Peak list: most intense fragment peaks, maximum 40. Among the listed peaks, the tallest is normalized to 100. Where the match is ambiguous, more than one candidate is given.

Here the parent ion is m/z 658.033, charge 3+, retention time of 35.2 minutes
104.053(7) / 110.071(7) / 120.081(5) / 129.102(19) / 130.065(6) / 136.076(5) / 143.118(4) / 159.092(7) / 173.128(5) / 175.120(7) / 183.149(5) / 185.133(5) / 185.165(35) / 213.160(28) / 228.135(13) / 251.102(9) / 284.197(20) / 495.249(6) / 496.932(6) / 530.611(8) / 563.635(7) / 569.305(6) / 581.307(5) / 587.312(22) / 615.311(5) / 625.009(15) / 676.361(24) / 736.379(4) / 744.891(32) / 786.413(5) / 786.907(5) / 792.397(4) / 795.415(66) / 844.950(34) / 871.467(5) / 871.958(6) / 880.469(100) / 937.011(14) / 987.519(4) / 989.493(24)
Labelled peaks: 104.053 -> imm(M), 110.071 -> imm(H), 120.081 -> imm(F), 175.120 -> y(1)+, 185.165 -> a(2)+, 213.160 -> b(2)+, 284.197 -> b(3)+, 563.635 -> y(14)+++, 587.312 -> y(15)+++, 625.009 -> y(16)+++, 676.361 -> y(11)++, 736.379 -> y(12)-NH3++, 744.891 -> y(12)++, 786.413 -> y(13)-H2O++, 786.907 -> y(13)-NH3++, 795.415 -> y(13)++, 844.950 -> y(14)++, 871.467 -> y(15)-H2O++, 871.958 -> y(15)-NH3++, 880.469 -> y(15)++, 937.011 -> y(16)++
Best candidate: VLAVTHTMISRFLEQAR (fairly high, 90%)
Modified residues: none | Formula: C87H146N26O24S | Monoisotopic mass: 1971.0724 Da | Explained intensity: 75% | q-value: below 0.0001 | Protein's organism: Akkermansia muciniphila | Neutral mass: 1971.077 Da | Order taken from the database: T7-A16

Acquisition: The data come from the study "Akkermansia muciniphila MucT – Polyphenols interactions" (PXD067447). Sample source (organism): Akkermansia muciniphila ATCC BAA-835. Sample conditions: strain: MucT (ATCC BAA-835); material: cells; medium: basal medium; treatment: vehicle control; time: 21 h. The sample was digested using trypsin. Fragmentation was carried out by HCD, with Orbitrap Exploris 480 as the instrument.